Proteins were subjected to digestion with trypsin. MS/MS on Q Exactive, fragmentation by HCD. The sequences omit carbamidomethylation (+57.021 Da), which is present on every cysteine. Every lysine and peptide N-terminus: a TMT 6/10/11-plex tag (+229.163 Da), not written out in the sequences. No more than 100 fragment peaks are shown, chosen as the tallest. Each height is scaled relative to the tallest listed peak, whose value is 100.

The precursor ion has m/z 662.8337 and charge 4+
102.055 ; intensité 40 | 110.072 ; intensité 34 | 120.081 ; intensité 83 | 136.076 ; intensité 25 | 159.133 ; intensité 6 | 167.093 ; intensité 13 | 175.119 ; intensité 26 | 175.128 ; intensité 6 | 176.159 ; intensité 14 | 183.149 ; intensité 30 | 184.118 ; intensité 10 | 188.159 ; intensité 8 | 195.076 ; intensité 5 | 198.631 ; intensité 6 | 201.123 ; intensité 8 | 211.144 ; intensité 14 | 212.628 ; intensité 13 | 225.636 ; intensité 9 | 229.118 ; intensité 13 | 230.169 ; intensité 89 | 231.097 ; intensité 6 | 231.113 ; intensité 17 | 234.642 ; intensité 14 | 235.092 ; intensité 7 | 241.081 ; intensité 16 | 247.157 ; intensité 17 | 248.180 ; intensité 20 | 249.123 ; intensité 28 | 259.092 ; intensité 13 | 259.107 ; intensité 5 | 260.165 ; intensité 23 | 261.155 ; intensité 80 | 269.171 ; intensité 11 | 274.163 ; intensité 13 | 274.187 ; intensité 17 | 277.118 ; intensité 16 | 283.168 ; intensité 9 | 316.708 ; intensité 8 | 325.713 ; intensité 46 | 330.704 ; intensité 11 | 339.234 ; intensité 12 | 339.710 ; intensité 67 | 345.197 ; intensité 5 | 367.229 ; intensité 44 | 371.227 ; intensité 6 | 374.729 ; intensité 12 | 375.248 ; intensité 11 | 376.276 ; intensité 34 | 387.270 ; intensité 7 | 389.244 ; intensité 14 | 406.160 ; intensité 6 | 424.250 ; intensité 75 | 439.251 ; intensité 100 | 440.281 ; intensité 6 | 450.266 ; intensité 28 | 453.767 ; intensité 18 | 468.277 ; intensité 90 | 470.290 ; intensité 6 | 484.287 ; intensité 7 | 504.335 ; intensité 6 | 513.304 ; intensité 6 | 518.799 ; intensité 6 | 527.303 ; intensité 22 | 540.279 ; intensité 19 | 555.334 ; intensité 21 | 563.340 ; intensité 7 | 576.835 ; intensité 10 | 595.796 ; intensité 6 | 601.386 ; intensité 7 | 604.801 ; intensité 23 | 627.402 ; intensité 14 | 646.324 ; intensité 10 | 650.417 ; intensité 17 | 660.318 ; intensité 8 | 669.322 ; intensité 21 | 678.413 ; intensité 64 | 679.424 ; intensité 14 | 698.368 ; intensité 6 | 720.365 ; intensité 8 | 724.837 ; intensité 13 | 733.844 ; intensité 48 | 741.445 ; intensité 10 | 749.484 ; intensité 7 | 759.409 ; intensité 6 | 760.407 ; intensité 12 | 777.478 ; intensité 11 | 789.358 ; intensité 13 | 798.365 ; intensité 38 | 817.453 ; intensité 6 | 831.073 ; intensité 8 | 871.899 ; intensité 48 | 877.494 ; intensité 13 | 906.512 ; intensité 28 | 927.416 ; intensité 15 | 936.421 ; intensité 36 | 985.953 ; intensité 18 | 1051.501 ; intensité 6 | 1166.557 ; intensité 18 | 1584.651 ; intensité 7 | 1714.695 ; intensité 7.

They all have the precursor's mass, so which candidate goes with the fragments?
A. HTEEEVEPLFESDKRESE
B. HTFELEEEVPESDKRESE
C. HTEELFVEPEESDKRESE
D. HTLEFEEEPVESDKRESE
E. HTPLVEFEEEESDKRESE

It is E, HTPLVEFEEEESDKRESE. In terms of matched b and y ions, the counts are 9 for A, 9 for B, 10 for C, 9 for D and 22 for E.

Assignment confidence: 0.99
Annotated peaks: 235.092 y2; 877.494 y5; 439.251 y5^2; 540.279 y7^2; 604.801 y8^2; 669.322 y9^2; 733.844 y10^2; 798.365 y11^2; 871.899 y12^2; 936.421 y13^2; 985.953 y14^2; 367.229 b1; 184.118 b1^2; 468.277 b2; 234.642 b2^2; 283.168 b3^2; 678.413 b4; 339.710 b4^2; 777.478 b5; 389.244 b5^2; 453.767 b6^2; 527.303 b7^2; 595.796 y8-H2O^2; 660.318 y9-H2O^2; 724.837 y10-H2O^2; 789.358 y11-H2O^2; 927.416 y13-H2O^2; 450.266 b2-H2O; 225.636 b2-H2O^2; 274.163 b3-H2O^2; 330.704 b4-H2O^2; 339.234 a1; 440.281 a2; 650.417 a4; 749.484 a5; 183.149 int(PL-CO); 201.123 int(VE-CO); 211.144 int(PL); 229.118 int(VE); 231.097 int(EE-CO); 241.081 int(EE-H2O); 249.123 int(EF-CO); 259.092 int(EE); 259.107 int(EF-H2O); 277.118 int(EF); 406.160 int(EFE); 102.055 imm(E); 110.072 imm(H); 120.081 imm(F); 230.169 tag ion